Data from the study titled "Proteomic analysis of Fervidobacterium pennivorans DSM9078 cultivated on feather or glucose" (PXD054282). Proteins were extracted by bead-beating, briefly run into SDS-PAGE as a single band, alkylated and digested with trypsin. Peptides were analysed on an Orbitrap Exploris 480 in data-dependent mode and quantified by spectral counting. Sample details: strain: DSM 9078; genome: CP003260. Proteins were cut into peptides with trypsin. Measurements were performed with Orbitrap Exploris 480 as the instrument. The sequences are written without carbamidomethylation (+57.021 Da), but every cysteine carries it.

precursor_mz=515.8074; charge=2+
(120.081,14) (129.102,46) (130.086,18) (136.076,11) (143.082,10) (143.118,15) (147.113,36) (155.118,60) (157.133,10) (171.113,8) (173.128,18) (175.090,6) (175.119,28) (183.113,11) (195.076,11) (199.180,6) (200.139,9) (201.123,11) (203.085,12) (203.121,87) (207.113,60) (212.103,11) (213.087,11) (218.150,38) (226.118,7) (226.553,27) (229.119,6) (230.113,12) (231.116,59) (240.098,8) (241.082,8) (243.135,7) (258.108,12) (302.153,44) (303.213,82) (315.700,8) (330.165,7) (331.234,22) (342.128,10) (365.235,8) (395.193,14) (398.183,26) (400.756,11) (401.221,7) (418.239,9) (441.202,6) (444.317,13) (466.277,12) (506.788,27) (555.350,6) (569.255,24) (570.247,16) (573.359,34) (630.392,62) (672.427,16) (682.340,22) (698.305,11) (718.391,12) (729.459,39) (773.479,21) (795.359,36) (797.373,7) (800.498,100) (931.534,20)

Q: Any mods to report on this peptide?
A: None to report.

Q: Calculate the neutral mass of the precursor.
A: 1029.600 Da, where the mass equals 2 times (m/z − 1.00728).

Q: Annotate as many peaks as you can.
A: [(143.118, "int AV-CO"), (171.113, "int AV"), (175.090, "int MA-CO"), (175.119, "y1"), (203.085, "int MA"), (203.121, "a2"), (231.116, "b2"), (302.153, "b3"), (303.213, "y2"), (315.700, "y5^2"), (365.235, "y6^2"), (400.756, "y7^2"), (401.221, "b4"), (418.239, "y3"), (466.277, "y8^2"), (630.392, "y5"), (729.459, "y6"), (800.498, "y7"), (931.534, "y8")]

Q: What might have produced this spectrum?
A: VMAVLVDKR [99%]